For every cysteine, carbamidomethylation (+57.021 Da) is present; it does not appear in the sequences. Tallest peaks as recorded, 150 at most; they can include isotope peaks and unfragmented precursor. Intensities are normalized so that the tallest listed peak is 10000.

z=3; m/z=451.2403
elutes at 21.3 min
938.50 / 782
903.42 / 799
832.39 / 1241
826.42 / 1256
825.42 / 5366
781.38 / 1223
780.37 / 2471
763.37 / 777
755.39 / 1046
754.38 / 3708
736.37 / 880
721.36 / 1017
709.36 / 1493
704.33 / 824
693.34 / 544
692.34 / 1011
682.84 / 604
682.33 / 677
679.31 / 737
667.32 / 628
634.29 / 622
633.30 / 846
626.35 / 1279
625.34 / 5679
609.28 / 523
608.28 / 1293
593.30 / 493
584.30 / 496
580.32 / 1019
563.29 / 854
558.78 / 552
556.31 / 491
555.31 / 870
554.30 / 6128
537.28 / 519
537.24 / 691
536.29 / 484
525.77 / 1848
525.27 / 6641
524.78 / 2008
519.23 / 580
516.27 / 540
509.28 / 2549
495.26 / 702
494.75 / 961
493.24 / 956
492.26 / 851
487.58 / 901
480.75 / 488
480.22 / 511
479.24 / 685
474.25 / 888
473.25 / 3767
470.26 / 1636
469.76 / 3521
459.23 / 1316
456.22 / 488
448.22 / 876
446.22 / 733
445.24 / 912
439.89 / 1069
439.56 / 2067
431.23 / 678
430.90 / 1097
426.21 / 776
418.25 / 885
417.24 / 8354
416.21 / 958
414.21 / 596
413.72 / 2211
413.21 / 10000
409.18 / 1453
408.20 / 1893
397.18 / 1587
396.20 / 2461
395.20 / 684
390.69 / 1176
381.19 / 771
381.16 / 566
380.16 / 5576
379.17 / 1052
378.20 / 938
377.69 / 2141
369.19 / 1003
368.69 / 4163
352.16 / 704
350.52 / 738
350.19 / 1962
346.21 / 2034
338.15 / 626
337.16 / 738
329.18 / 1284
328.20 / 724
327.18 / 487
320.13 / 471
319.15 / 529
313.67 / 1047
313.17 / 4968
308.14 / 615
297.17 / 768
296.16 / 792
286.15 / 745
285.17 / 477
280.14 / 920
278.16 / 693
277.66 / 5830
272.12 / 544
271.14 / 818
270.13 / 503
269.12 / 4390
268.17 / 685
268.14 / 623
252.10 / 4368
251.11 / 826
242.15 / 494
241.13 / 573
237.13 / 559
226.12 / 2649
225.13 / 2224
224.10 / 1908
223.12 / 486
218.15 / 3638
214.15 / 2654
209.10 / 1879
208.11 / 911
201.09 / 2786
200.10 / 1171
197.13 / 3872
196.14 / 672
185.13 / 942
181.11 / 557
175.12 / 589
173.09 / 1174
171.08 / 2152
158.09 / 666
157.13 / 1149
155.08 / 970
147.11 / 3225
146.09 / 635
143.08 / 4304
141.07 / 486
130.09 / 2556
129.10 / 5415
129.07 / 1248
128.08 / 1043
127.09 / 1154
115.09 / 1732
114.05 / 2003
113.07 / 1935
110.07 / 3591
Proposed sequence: QR[Deamidated]QLAEAHAQAK
Certainty: favoured, 75%
Next best: Q[Deamidated]RQLAEAHAQAK (outside chance, 25%)
Same sequence; the site is what is uncertain.
Protein match: Plectin (PLEC, Q15149)
Residues: 1509-1520
Observed mass: 1350.699 Da
Assignments, taking the likeliest candidate: immonium H 110.07, y1-H2O 129.10, y1-NH3 130.09, y1 147.11, int(LA-CO) 157.13, int(AE-CO) 173.09, int(AH-CO) 181.11, int(LA) 185.13, int(AQ) 200.10, int(AE) 201.09, int(AH) 209.10, int(QL-CO) 214.15, y2 218.15, int(QL) 242.15, b2-H2O 268.14, b2-NH3 269.12, b2-NH3 M+1 270.13, int(AQA) 271.14, int(AEA) 272.12, y5++ 277.66, y5++ M+1 278.16, int(AHA) 280.14, b2 286.15, y6++ 313.17, y6++ M+1 313.67, int(EAH-H2O) 320.13, y3-H2O 328.20, y3-NH3 329.18, int(HAQ) 337.16, int(EAH) 338.15, y3 346.21, y7-H2O++ 368.69, y7-H2O++ M+1 369.19, y7++ 377.69, y7++ M+1 378.20, b3-H2O 396.20, b3-NH3 397.18, int(AHAQ) 408.20, int(AEAH) 409.18, y8++ 413.21, y8++ M+1 413.72, b3 414.21, y4 417.24, y4 M+1 418.25, prec-H2O+++ 445.24, b8-H2O++ 459.23, y9++ 469.76, y9++ M+1 470.26, b9-H2O++ 494.75, b9-H2O++ M+1 495.26, b4-H2O 509.28, y10-H2O++ 524.78, y10-NH3++ 525.27, y10-NH3++ M+1 525.77, y5-NH3 537.28, y5 554.30, y5 M+1 555.31, y5 M+2 556.31, b10-H2O++ 558.78, b5-H2O 580.32, y6 625.34, y6 M+1 626.35, b6-H2O 709.36, y7-H2O 736.37, y7 754.38, y7 M+1 755.39, y8 825.42, y8 M+1 826.42, y9 938.50

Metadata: Organism of origin: Homo sapiens. The protein sample was treated with trypsin for digestion. How were the ions fragmented? By HCD.